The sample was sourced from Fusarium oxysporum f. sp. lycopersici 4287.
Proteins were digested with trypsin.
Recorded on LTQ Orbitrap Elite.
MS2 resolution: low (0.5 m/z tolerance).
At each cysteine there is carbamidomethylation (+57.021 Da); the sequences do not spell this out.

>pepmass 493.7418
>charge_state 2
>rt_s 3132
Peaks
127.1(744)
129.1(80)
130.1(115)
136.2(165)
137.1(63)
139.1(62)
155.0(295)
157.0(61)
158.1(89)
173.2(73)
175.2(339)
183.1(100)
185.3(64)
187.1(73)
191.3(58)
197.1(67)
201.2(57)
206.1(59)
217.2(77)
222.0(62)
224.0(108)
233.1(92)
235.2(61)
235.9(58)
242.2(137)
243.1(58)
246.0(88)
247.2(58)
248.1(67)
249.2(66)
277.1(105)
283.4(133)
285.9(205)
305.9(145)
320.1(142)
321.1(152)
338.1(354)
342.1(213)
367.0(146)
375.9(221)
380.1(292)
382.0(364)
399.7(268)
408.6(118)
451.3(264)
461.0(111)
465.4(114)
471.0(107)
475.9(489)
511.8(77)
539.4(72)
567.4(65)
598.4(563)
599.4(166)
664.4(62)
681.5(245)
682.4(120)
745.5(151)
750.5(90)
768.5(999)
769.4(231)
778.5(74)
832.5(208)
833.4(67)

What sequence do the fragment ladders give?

In neutral form, the 2+ precursor at m/z 493.7418 has a mass of 985.469 Da.

In the y series, reading runs from the C-terminus and begins at water plus a proton (19.018):
y1 175.2: +156.2 = R
y2 338.1: +162.9 = Y
y3 451.3: +113.2 = L/I
y4 598.4: +147.1 = F
y5 745.5: +147.1 = possibly F, or M(+15.99)
y6 832.5: +87.0 = S
What is left from the last y ion to MH+: 154.0 = a gap consistent with G + P

b series, N-terminal end first, starting from the mass of a proton (1.007):
b2 155.0: +154.0 = a gap consistent with G + P
b3 242.2: +87.2 = S

What the steps support is [154.0]S[147.1]FLYR; they leave the rest open. L is written for L/I.

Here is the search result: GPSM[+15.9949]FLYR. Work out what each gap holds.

The gap of 154.0 is GP, calculated 154.074.
The gap of 147.1 is M[+15.9949], calculated 147.035.
The peptide's calculated mass is 985.469 Da.

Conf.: secure
Marked peaks: 127.1 a2; 136.2 imm. Y; 155.0 b2; 175.2 y1; 242.2 b3; 338.1 y2; 451.3 y3; 465.4 y7++; 598.4 y4; 599.4 y4 isotope; 745.5 y5; 832.5 y6; 833.4 y6 isotope